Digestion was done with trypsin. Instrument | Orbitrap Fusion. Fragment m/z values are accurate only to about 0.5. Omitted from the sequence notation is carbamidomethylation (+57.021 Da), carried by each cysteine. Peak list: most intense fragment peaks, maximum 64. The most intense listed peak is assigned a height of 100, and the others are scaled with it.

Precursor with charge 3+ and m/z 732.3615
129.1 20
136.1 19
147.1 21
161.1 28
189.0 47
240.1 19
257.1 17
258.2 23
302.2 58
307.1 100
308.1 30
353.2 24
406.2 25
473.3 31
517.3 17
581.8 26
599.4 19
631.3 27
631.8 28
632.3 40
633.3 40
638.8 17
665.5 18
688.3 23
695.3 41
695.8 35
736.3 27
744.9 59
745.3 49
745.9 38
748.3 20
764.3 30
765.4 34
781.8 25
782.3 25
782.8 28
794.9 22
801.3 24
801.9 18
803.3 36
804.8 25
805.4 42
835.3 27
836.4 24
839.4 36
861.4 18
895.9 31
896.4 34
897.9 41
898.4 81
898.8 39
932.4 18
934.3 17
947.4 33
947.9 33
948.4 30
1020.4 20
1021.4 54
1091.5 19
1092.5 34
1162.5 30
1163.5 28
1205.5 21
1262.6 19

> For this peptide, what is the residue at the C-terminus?
That is lysine (K).

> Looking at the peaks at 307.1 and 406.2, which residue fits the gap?
The gap equals 99.1 and corresponds to valine (V), which has a residue mass of 99.1.

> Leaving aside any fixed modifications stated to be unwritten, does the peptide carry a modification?
No, nothing to report.

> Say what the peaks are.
{"147.1": "y1 +K", "307.1": "y2 +C", "406.2": "y3 +V", "748.3": "y6 +DLN", "861.4": "y7 +L", "736.3": "y12 2+", "804.8": "y13 2+ +H", "898.4": "y15 2+ +GE", "947.4": "y16 2+ +V", "632.3": "y16 3+", "189.0": "b2 +GM", "302.2": "b3 +I", "1091.5": "b10", "782.3": "b14 2+", "895.9": "b16 2+ +LN", "129.1": "y1-H2O", "161.1": "a2"}

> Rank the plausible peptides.
GMIVGEHNRPQDLDLNVCK, 0.99